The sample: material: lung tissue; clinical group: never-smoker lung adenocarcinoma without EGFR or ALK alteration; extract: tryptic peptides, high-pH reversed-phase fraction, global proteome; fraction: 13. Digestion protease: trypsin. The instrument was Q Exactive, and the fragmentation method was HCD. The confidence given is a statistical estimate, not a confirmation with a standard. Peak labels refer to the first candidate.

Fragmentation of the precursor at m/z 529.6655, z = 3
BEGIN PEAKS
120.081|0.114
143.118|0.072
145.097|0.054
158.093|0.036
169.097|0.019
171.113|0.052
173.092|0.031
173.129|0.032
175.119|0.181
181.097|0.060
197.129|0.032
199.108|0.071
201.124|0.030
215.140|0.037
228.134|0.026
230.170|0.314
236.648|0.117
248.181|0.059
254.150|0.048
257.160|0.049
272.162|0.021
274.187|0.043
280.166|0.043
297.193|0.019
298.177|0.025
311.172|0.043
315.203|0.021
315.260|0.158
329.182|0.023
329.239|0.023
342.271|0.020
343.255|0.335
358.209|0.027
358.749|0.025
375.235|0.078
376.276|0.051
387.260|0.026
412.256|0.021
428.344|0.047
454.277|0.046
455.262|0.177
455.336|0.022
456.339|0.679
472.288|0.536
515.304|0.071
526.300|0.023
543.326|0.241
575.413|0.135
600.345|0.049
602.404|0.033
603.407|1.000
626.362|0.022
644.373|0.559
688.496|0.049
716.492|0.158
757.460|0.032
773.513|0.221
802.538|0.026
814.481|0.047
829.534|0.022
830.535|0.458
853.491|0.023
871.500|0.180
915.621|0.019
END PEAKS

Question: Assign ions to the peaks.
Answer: 175.119 is y1, 274.187 is y2, 375.235 is y3, 472.288 is y4, 236.648 is y4^2, 543.326 is y5, 644.373 is y6, 757.460 is y7, 814.481 is y8, 871.500 is y9, 343.255 is b1, 456.339 is b2, 603.407 is b3, 716.492 is b4, 773.513 is b5, 830.535 is b6, 158.093 is y1-NH3, 257.160 is y2-NH3, 358.209 is y3-NH3, 454.277 is y4-H2O, 455.262 is y4-NH3, 228.134 is y4-NH3^2, 526.300 is y5-NH3, 626.362 is y6-H2O, 853.491 is y9-H2O, 315.260 is a1, 428.344 is a2, 575.413 is a3, 688.496 is a4, 802.538 is a6, 143.118 is int(IG-CO), 145.097 is int(TA-CO), 169.097 is int(AP), 171.113 is int(IG), 173.092 is int(TA), 173.129 is int(TV-CO), 181.097 is int(PT-H2O), 197.129 is int(IT-H2O), 199.108 is int(PT), 201.124 is int(TV), 215.140 is int(IT), 254.150 is int(GIT-H2O), 272.162 is int(GIT), 280.166 is int(PTV-H2O), 298.177 is int(PTV), 329.182 is int(GGIT), 120.081 is F immonium, 230.170 is whole tag

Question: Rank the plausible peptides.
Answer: {"[TMT6plex]-ILFIGGITAPTVR": 0.99}

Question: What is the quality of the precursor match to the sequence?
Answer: Theory gives m/z 529.6659; the error is then -0.7 ppm.

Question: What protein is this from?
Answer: Phosphatidylserine synthase 1 (PTDSS1, P48651), residues 324 to 336.

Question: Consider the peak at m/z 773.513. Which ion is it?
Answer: The ion b5 gives the peak at m/z 773.513; it corresponds to the first 5 residues (ILFIG), charge 1+.

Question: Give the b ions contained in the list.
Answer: b1, b2, b3, b4, b5 and b6.